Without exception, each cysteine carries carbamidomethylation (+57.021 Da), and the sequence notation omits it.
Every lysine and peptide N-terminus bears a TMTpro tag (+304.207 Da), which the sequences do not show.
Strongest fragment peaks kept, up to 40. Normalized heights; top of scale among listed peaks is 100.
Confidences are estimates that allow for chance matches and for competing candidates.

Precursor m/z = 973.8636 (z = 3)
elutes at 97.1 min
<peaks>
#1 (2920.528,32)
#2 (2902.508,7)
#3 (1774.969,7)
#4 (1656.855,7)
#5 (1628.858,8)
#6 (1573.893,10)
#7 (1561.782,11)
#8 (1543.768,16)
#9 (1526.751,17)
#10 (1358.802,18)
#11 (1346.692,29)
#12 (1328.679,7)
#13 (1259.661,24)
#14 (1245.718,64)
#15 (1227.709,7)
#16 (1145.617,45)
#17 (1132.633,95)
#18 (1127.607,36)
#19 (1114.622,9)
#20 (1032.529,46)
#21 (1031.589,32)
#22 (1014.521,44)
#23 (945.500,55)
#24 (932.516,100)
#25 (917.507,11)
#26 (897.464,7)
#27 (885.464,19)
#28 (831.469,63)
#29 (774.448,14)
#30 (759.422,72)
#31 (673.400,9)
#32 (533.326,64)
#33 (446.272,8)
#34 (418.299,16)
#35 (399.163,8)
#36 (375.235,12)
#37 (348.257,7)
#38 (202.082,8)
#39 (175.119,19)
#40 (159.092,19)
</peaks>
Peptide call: IDPEWSINSGGTLLTVTGTNLATVR
P(correct): 0.99
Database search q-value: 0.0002; Protein's organism: Rattus norvegicus; Observed mass: 2918.569 Da; Residues the ladder does not order: P3-E4, G10-T12, N20-L21, T23-V24
Peak assignments: 932.516 [y9], 1132.633 [y11], 759.422 [b4], 533.326 [b2], 1245.718 [y12], 831.469 [y8], 945.500 [b5], 1032.529 [b6], 1145.617 [b7], 1014.521 [b6-18], 1127.607 [b7-18], 1031.589 [y10], 1346.692 [b9], 1259.661 [b8], 159.092 [imm W], 175.119 [y1], 1358.802 [y13], 418.299 [b1], 1543.768 [b12-18], 774.448 [y7], 375.235 [y3], 917.507 [a5], 1561.782 [b12], 1573.893 [y16], 1114.622 [y11-18], 673.400 [y6], 202.082 [internal NS], 446.272 [y4], 1656.855 [b13-18], 1774.969 [y18], 1328.679 [b9-18], 1227.709 [y12-18]

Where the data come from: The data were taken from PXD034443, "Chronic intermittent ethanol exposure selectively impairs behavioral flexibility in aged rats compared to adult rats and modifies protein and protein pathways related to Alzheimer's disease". Sample origin: Rattus norvegicus. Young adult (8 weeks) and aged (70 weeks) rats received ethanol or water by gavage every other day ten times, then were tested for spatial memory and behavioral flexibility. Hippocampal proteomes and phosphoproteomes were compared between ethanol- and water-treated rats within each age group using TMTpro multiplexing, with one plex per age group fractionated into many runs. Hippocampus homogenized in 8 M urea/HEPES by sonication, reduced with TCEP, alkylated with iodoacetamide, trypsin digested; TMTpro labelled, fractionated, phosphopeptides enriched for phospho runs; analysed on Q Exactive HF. Recorded for this sample: material: hippocampus; time: aged (70 weeks old at start); tmt mix: ethanol gavage and water gavage rats; fraction: 9. Proteolysis: trypsin. Tandem mass spectra were obtained on Q Exactive HF.